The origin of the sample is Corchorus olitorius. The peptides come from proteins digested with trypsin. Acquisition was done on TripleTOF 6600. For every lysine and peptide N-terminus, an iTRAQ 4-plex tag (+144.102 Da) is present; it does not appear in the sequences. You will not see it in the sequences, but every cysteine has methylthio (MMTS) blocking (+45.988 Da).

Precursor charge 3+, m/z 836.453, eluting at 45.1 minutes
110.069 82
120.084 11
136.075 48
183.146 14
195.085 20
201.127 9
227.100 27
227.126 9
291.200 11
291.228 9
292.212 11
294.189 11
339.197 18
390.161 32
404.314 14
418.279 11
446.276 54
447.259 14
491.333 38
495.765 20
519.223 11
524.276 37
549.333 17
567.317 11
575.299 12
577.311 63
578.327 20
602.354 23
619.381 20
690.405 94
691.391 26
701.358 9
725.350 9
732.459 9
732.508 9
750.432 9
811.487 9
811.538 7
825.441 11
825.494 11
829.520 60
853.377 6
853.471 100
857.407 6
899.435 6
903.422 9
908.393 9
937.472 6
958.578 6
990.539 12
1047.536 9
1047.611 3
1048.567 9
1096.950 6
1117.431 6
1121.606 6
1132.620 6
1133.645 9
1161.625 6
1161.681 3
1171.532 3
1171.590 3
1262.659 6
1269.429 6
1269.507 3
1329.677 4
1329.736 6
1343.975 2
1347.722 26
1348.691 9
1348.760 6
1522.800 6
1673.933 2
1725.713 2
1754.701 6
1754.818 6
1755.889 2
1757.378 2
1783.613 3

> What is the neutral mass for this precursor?
2506.337 Da, i.e. (m/z − 1.00728) × 3.

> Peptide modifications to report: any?
Nope.

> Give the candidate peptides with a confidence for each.
1) TSLMLYHGIPEYEPLQSLK, 0.99

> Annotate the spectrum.
491.33 -> y3, 619.38 -> y4, 829.52 -> y6, 958.58 -> y7, 1347.72 -> y10, 446.28 -> b3, 577.31 -> b4, 690.41 -> b5, 853.47 -> b6, 990.54 -> b7, 495.77 -> b7++, 1047.54 -> b8, 524.28 -> b8++, 602.35 -> y4-NH3, 1329.74 -> y10-H2O, 418.28 -> a3, 110.07 -> immonium H, 136.08 -> immonium Y

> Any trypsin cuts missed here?
Zero missed sites.

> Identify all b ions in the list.
b3, b4, b5, b6, b7 and b8.

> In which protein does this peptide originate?
FAS1 domain-containing protein (COLO4_05357, A0A1R3KR80), residues 180 to 198.